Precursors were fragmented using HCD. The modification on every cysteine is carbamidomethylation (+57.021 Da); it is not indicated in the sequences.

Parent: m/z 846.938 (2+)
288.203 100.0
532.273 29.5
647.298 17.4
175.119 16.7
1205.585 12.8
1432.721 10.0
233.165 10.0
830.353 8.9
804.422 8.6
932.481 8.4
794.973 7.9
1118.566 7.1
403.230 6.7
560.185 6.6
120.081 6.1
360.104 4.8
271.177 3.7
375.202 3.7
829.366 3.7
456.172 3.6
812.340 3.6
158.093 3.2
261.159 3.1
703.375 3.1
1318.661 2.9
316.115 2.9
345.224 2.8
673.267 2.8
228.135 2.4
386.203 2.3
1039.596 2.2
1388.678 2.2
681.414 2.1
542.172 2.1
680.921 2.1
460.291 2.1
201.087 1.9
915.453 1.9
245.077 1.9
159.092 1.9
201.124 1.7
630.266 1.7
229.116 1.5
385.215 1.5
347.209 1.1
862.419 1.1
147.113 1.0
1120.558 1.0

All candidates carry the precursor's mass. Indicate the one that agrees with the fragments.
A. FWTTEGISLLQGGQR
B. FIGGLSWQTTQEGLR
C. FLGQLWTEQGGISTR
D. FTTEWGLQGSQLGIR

Option B. Series b and y, matched ions: 1 for A, 12 for B, 3 for C and 3 for D.

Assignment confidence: 99%
Fragment ions:
| m/z | ion |
|---|---|
| 120.081 | imm F |
| 158.093 | y1-NH3 |
| 159.092 | imm W |
| 175.119 | y1 |
| 201.124 | LS internal |
| 228.135 | IGG internal |
| 233.165 | a2 |
| 261.159 | b2 |
| 271.177 | y2-NH3 |
| 288.203 | y2 |
| 345.224 | y3 |
| 347.209 | a4 |
| 375.202 | b4 |
| 703.375 | y6 |
| 804.422 | y7 |
| 915.453 | y8-NH3 |
| 932.481 | y8 |
| 1118.566 | y9 |
| 1205.585 | y10 |
| 1318.661 | y11 |
| 1432.721 | y13 |